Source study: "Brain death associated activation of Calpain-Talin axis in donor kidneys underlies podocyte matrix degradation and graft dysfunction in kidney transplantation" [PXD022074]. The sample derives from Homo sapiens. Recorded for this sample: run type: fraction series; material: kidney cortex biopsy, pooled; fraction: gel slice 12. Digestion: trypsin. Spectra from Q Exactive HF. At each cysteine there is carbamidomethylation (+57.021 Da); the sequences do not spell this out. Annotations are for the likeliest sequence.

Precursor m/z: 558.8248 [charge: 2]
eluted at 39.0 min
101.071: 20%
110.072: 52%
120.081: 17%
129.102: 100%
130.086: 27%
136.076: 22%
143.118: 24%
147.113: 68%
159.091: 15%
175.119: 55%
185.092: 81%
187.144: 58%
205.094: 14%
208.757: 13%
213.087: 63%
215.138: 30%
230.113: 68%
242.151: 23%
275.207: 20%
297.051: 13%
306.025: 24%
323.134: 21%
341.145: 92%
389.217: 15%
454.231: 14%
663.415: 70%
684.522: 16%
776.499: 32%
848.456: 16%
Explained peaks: {"147.113": "y1 +K", "275.207": "y2 +K", "663.415": "y5 +FIQ", "776.499": "y6 +I", "213.087": "b2 +(+26)-DA", "341.145": "b3 +Q", "454.231": "b4 +I", "129.102": "y1-H2O", "130.086": "y1-NH3", "323.134": "b3-H2O", "185.092": "a2", "242.151": "internal QI", "389.217": "internal QIF", "101.071": "imm. Q", "120.081": "imm. F"}
Proposed peptide: (+26)-DAQIFIQKK
Est. probability: 0.40
Other candidates: (+26)-DAQLFIQKK (confidence 0.40)
The sequence fits with Ile and with Leu.